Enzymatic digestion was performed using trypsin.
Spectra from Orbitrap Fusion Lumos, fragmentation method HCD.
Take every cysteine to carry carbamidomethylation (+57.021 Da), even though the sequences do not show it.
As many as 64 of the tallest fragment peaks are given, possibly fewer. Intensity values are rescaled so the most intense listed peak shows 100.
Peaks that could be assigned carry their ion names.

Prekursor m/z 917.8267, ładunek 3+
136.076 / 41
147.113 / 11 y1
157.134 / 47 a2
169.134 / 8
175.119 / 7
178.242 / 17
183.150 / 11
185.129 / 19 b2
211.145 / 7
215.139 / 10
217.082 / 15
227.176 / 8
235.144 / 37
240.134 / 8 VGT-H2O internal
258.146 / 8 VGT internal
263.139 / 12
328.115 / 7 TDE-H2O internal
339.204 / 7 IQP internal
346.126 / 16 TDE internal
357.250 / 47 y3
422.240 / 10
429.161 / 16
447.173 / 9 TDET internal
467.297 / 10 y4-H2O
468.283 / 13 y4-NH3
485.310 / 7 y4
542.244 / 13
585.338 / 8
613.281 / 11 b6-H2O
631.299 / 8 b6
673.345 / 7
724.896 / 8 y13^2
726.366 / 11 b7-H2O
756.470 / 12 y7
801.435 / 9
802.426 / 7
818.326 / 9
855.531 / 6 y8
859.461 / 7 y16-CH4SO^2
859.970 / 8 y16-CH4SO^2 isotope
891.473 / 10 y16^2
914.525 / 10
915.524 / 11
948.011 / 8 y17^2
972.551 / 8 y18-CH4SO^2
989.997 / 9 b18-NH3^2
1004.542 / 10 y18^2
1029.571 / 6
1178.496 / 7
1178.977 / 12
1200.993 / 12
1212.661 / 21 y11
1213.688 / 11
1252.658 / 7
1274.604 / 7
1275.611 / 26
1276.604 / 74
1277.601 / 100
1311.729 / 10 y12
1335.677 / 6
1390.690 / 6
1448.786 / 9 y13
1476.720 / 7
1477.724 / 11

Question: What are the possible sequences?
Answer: AITDETILISVM[+15.9949]HVNNEVGTIQPIK 99%

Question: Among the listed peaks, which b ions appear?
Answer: b2 and b6.

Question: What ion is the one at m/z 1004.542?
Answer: The peak at m/z 1004.542 is assigned to y18^2, which represents the last 18 residues (LISVMHVNNEVGTIQPIK), charge 2+.

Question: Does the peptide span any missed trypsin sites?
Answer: Zero.